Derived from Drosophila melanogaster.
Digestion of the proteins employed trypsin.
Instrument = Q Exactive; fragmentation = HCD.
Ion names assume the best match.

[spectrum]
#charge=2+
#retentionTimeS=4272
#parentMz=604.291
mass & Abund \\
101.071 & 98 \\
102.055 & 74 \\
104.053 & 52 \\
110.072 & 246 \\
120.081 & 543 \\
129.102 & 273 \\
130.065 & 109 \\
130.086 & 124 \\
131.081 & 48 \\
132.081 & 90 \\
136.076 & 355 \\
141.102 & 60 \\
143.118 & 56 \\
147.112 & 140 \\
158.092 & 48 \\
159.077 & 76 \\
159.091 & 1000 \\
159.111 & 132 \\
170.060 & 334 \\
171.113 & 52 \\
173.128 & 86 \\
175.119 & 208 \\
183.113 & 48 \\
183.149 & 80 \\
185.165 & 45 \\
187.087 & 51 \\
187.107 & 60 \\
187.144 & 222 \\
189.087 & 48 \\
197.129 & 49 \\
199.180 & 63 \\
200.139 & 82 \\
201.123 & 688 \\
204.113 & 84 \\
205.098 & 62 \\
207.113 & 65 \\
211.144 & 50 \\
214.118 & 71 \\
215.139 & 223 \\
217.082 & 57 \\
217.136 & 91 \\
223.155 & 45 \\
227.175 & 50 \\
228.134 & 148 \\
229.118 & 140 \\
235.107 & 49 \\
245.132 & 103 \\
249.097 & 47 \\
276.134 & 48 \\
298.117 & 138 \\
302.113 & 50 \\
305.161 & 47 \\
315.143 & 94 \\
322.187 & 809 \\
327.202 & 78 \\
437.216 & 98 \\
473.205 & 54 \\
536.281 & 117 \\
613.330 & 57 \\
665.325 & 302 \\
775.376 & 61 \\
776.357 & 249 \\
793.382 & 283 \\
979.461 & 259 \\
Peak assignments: imm(Q) (101.071) | imm(E) (102.055) | imm(F) (120.081) | y1-NH3 (158.092) | imm(W) (159.091) | y1 (175.119) | a2 (201.123) | b2 (229.118) | y2-NH3 (305.161) | int(WQ) (315.143) | y2 (322.187) | y3 (437.216) | y4 (536.281) | y5 (665.325) | y6-H2O (775.376) | y6-NH3 (776.357) | y6 (793.382) | y7 (979.461)
Top candidate: DIWQEVDFR - 0.99
Modifications: none
Chemical formula: C55H78N14O17
Calculated mass: 1206.5669 Da
Bond coverage: 7 of 8
Taxon: Drosophila melanogaster
Precursor neutral mass: 1206.567 Da
Residues the ladder does not order: D1-I2